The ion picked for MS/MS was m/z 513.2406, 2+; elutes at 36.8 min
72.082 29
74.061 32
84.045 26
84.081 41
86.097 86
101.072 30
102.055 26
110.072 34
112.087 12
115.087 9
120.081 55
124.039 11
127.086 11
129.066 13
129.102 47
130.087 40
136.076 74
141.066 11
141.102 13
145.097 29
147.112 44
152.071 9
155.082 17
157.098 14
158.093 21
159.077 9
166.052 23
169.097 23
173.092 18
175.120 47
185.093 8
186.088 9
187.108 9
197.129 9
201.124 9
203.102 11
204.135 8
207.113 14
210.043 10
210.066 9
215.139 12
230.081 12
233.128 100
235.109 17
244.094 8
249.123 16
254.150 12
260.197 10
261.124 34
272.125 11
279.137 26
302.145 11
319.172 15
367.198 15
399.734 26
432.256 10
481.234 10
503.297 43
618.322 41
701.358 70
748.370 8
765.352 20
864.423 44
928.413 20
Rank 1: PYM(+15.99)DAISGR
Estimated probability: 0.99
Calculated monoisotopic mass: 1024.4648 Da; Precursor mass error: +1.8 ppm; Matched intensity: 42%; Backbone bonds with an ion: 7 of 8; Protein: Spectrin alpha chain (spc-1, Q21408); Position in protein: 2406-2414; Precursor neutral mass: 1024.467 Da; Order not fixed by the main ion series: S7-G8
Interpreted peaks:
L/I immonium	86.10
R-NH3 immonium	112.09
Y immonium	136.08
y(1)-NH3	158.09
y(1)	175.12
a(2)	233.13
b(2)	261.12
y(3)-NH3	302.15
y(3)	319.17
y(4)	432.26
y(5)	503.30
y(6)	618.32
y(7)-CH4SO	701.36
y(7)	765.35
y(8)-CH4SO	864.42
y(8)	928.41

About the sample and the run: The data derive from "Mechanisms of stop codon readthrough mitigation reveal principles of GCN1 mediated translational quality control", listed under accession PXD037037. Organisms in this study: Caenorhabditis elegans and Homo sapiens. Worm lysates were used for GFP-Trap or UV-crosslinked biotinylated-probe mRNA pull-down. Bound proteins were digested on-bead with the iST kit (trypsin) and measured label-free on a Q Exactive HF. Digestion was done with trypsin. Which instrument and fragmentation? Q Exactive HF and HCD.